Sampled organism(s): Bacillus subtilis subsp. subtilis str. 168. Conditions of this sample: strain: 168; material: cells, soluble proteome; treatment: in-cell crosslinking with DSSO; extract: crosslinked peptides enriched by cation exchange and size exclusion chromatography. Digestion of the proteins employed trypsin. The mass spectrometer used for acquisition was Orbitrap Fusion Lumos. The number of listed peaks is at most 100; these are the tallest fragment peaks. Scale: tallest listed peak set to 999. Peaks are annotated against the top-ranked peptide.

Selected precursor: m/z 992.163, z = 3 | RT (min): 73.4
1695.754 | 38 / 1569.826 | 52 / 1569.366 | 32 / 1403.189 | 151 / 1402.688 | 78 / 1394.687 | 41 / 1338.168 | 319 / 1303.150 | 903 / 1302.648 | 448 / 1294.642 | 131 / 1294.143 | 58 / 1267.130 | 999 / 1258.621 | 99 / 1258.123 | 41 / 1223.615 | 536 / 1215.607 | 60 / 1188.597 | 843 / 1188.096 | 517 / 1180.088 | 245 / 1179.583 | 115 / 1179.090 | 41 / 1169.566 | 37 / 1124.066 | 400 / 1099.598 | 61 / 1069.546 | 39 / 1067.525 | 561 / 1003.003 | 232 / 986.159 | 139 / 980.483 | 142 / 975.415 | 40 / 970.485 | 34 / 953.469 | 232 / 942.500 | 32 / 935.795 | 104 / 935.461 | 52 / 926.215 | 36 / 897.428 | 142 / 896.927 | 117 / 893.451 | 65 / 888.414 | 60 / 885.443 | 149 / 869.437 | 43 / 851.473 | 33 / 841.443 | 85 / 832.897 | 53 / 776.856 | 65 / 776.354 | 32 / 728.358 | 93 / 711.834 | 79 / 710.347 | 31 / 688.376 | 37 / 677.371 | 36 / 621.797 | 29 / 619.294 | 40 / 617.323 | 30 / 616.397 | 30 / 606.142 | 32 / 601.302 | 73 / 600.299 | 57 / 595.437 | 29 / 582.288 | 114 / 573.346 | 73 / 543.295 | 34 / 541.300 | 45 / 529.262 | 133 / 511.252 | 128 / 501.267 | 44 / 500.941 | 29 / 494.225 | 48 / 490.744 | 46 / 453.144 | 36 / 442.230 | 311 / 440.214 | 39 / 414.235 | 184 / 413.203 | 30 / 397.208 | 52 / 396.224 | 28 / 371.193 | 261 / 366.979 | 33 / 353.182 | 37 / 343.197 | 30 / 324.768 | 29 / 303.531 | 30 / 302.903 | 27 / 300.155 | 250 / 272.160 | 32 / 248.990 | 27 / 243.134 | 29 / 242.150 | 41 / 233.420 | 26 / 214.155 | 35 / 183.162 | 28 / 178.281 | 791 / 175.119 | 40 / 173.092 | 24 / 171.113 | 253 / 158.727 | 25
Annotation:
- 175.119: y1 +R
- 573.346: y4 +RIE
- 688.376: y5 +D
- 980.483: y7 +YE
- 490.744: y7^2
- 619.294: y10^2 +AAD
- 711.834: y12^2 +GQ
- 776.354: y13^2 +E
- 832.897: y14^2 +I
- 896.927: y15^2 +Q
- 953.469: y16^2 +I
- 1003.003: y17^2 +V
- 1067.525: y18^2 +E
- 1124.066: y19^2 +L
- 1188.096: y20^2 +Q
- 1223.615: y21^2 +A
- 1267.130: y22^2 +S
- 1302.648: y23^2 +A
- 1338.168: y24^2 +A
- 1402.688: y25^2 +E
- 935.461: y25^3
- 171.113: b2 +GL
- 300.155: b3 +E
- 371.193: b4 +A
- 442.230: b5 +A
- 529.262: b6 +S
- 600.299: b7 +A
- 728.358: b8 +Q
- 841.443: b9 +L
- 970.485: b10 +E
- 1069.546: b11 +V
- 888.414: y15-NH3^2
- 1179.090: y20-H2O^2
- 1179.583: y20-NH3^2
- 1258.123: y22-H2O^2
- 1258.621: y22-NH3^2
- 1294.143: y23-NH3^2
- 353.182: b4-H2O
- 511.252: b6-H2O
- 582.288: b7-H2O
- 710.347: b8-H2O
- 272.160: a3
- 343.197: a4
- 414.235: a5
- 501.267: a6
- 986.159: parent-H2O^3
- 214.155: int. QL-CO
- 242.150: int. QL
- 243.134: int. LE
- 897.428: y15^2 isotope
- 935.795: y25^3 isotope
- 1180.088: y20-NH3^2 isotope
- 1188.597: y20^2 isotope
- 1294.642: y23-NH3^2 isotope
- 1303.150: y23^2 isotope
- 1403.189: y25^2 isotope
Assignment: GLEAASAQLEVIQIEGQAADYEDRIER (99%)
Modified residues: none | Backbone bonds with an ion: 19 of 26 | Protein: Surfactin synthase subunit 1 (srfAA, P27206) | Residues: 3193-3219